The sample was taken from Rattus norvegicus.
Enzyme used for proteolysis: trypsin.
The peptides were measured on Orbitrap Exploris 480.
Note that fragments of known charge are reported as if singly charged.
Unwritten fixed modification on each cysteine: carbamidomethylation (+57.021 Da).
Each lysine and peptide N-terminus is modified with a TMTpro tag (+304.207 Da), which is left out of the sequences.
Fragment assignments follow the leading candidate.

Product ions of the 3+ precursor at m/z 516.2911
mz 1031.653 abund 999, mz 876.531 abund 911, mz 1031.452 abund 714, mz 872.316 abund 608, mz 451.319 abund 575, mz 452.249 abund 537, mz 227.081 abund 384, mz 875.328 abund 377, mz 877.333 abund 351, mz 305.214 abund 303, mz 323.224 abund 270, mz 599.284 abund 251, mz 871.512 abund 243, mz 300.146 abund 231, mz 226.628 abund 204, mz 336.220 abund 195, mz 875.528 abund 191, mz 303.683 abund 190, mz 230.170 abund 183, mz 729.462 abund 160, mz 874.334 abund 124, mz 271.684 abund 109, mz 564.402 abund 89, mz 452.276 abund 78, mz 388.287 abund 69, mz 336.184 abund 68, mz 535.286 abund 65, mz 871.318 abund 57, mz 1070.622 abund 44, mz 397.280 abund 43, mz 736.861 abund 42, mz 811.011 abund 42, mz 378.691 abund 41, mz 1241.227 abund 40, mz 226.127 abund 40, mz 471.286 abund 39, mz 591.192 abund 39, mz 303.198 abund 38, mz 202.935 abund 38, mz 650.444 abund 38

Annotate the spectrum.
451.319 [y1+], 564.402 [y2+], 452.249 [b1+], 599.284 [b2+], 535.286 [b2-CH4SO+], 305.214 [tag ion]

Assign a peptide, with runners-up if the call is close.
M(+15.99)M(+15.99)VGNNLK, near certain, 98%